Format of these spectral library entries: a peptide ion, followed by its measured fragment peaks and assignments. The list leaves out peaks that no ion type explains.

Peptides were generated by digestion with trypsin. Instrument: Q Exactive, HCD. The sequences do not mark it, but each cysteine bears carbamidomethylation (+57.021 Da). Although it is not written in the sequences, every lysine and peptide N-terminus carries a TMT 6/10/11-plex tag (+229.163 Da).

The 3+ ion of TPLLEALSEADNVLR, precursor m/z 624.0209
{541.3542, 100.0} <b3>
{783.4807, 83.7} <b5>
{903.4515, 74.6} <y8>
{102.0552, 70.2} <immonium E>
{654.4384, 68.8} <b4>
{854.5175, 54.2} <b6>
{175.1188, 49.8} <y1>
{501.3137, 45.7} <y4>
{687.3779, 44.7} <y6>
{331.2172, 41.4} <b1>
{230.1697, 34.8} <intact tag>
{816.4204, 28.2} <y7>
{616.3396, 22.3} <y5>
{243.1335, 18.2} <internal LE>
{513.3597, 14.7} <a3>
{288.2026, 14.3} <y2>
{217.0815, 13.5} <internal SE>
{1016.5349, 13.3} <y9>
{157.1334, 11.2} <internal AL-CO>
{189.0867, 10.9} <internal SE-CO>
{626.4437, 9.0} <a4>
{271.1763, 9.0} <y2-NH3>
{755.4864, 8.2} <a5>
{201.1232, 8.2} <internal LS>
{1087.5706, 7.7} <y10>
{230.0769, 7.6} <internal DN>
{301.1140, 7.1} <internal ADN>
{303.2225, 7.1} <a1>
{173.0920, 6.9} <internal EA-CO>
{201.0866, 6.2} <internal EA>
{158.0921, 5.9} <y1-NH3>
{183.1492, 5.9} <internal PL-CO>
{183.1126, 5.8} <internal LS-H2O>
{173.1284, 5.7} <internal LS-CO>
{185.1282, 5.3} <internal AL>
{211.1438, 5.3} <internal PL>
{199.0709, 5.1} <internal SE-H2O>
{387.2708, 5.1} <y3>
{186.1235, 4.9} <internal NV-CO>
{967.6040, 4.7} <b7>
{798.4104, 4.6} <y7-H2O>
{329.1450, 4.3} <internal DNV>
{826.5244, 4.2} <a6>
{886.4327, 4.0} <y8-NH3>
{183.0763, 3.9} <internal EA-H2O>
{214.1183, 3.8} <internal NV>
{484.2851, 3.6} <y4-NH3>
{112.0871, 3.6} <immonium R-NH3>
{885.4369, 3.5} <y8-H2O>
Match probability: 99%

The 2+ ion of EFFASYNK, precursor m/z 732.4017
{230.1706, 100.0} <intact tag>
{376.2766, 36.7} <y1>
{136.0760, 21.0} <immonium Y>
{359.2141, 16.8} <b1>
{120.0811, 12.7} <immonium F>
{506.2831, 9.3} <b2>
{102.0555, 8.1} <immonium E>
{331.2175, 6.2} <a1>
{1105.5817, 5.8} <y7>
{724.3885, 5.7} <b4>
{740.4106, 5.6} <y4>
{958.5150, 5.4} <y6>
{490.3185, 5.4} <y2>
{653.3456, 5.2} <b3>
{723.8940, 2.3} <prec-NH3 2+>
{625.3559, 2.0} <a3>
{811.4533, 2.0} <y5>
{723.3870, 1.5} <prec-H2O 2+>
Match probability: 98%